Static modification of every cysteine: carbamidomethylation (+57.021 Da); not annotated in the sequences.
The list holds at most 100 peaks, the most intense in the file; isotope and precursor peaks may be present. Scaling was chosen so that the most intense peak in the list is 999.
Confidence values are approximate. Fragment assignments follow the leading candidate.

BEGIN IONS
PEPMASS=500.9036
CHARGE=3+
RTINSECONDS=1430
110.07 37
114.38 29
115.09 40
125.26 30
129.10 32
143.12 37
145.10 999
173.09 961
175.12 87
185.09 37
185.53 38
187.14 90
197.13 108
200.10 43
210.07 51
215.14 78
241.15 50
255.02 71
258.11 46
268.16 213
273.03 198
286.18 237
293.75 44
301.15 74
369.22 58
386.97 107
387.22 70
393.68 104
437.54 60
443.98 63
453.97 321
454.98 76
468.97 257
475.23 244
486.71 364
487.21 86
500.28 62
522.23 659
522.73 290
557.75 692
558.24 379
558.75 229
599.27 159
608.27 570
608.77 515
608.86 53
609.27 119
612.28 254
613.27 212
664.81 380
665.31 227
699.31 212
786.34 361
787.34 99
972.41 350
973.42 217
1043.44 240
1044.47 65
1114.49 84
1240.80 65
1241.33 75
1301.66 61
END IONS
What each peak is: y(1) = 175.12 | y(4) = 475.23 | y(5) = 612.28 | y(6) = 699.31 | y(7) = 786.34 | y(7)²⁺ = 393.68 | y(9) = 972.41 | y(9)²⁺ = 486.71 | y(10) = 1043.44 | y(10)²⁺ = 522.23 | y(11) = 1114.49 | y(11)²⁺ = 557.75 | y(12)²⁺ = 608.27 | y(13)²⁺ = 664.81 | b(2) = 173.09 | b(3) = 286.18 | b(4) = 387.22 | b(13)²⁺ = 599.27 | b(3)-H2O = 268.16 | a(2) = 145.10 | int. LT-CO = 187.14 | int. LT-H2O = 197.13 | int. AAG = 200.10 | int. LT = 215.14 | int. AGE = 258.11 | int. TAAG = 301.15 | immonium H = 110.07 | y(9)²⁺ M+1 = 487.21 | y(10)²⁺ M+1 = 522.73 | y(11)²⁺ M+1 = 558.24 | y(11)²⁺ M+2 = 558.75 | y(12)²⁺ M+1 = 608.77 | y(12)²⁺ M+2 = 609.27 | y(7) M+1 = 787.34 | y(9) M+1 = 973.42
Match: TALTAAGESSHGNER
Est. probability: 99%
Other possibilities: nothing close
Modified residues: none
Molecular formula: C59H97N21O25
Precursor error: -5.0 ppm
Intensity explained: 80%
Bond coverage: 11 of 14
Source protein: Interleukin-12 receptor subunit beta-2 (IL12RB2, Q99665)
Residues: 599-613
Precursor neutral mass: 1499.689 Da

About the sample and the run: The biological source of the sample is Homo sapiens. The experiment used HCD for fragmentation.